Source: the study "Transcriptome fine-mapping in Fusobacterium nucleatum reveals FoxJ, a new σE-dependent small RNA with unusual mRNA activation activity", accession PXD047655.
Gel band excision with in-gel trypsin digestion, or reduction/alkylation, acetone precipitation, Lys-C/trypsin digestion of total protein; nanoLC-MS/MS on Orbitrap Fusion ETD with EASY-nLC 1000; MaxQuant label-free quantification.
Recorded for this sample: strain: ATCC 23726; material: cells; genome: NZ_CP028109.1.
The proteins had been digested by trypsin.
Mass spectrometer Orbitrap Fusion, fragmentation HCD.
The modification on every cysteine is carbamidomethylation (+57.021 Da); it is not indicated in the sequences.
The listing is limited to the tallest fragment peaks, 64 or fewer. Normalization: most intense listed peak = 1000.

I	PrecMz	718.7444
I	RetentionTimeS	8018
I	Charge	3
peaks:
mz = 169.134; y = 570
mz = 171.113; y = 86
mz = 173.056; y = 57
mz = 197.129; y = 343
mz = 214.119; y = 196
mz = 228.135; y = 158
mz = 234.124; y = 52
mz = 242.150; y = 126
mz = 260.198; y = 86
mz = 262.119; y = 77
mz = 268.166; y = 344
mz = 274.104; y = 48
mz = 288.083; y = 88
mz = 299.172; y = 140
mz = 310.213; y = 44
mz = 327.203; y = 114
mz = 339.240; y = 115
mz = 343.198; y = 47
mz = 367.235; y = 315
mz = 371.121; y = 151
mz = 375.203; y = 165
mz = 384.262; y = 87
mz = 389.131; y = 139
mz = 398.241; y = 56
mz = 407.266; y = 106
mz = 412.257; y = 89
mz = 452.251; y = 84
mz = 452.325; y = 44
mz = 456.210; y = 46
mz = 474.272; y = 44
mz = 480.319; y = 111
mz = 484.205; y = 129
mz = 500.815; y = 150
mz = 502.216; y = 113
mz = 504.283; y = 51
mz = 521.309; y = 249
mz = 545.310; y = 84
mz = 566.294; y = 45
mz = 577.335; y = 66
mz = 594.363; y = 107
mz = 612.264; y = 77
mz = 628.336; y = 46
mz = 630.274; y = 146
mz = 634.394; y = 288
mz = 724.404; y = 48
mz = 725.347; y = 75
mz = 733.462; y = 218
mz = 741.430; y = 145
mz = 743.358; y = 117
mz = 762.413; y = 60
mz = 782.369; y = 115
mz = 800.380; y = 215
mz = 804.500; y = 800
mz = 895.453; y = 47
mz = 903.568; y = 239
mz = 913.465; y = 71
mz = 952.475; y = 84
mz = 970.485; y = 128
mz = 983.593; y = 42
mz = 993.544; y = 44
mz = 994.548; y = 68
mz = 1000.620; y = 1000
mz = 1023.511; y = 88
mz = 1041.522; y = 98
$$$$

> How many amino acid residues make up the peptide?
Peptide length = 21 residues.

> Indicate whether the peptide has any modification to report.
No, none to report.

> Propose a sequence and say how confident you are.
DGDTLQLGIGAIPVAVLNFLK
Reliability: high
Close rivals: n/a

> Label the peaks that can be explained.
260.20 is y2, 407.27 is y3, 521.31 is y4, 634.39 is y5, 733.46 is y6, 367.24 is y6 2+, 804.50 is y7, 903.57 is y8, 1000.62 is y9, 500.82 is y9 2+, 173.06 is b2, 288.08 is b3, 389.13 is b4, 502.22 is b5, 630.27 is b6, 743.36 is b7, 800.38 is b8, 913.47 is b9, 970.49 is b10, 1041.52 is b11, 504.28 is y4-NH3, 983.59 is y9-NH3, 371.12 is b4-H2O, 484.21 is b5-H2O, 612.26 is b6-H2O, 725.35 is b7-H2O, 782.37 is b8-H2O, 895.45 is b9-H2O, 952.48 is b10-H2O, 1023.51 is b11-H2O, 169.13 is int(PV-CO), 171.11 is int(LG), 197.13 is int(PV), 228.14 is int(LN), 234.12 is int(NF-CO), 242.15 is int(LQ), 262.12 is int(NF), 268.17 is int(PVA), 274.10 is int(GDT), 299.17 is int(QLG), 310.21 is int(IPV), 327.20 is int(VLN), 343.20 is int(TLQ), 375.20 is int(LNF), 398.24 is int(AVLN), 412.26 is int(LQLG), 474.27 is int(VLNF), 480.32 is int(PVAVL), 594.36 is int(PVAVLN)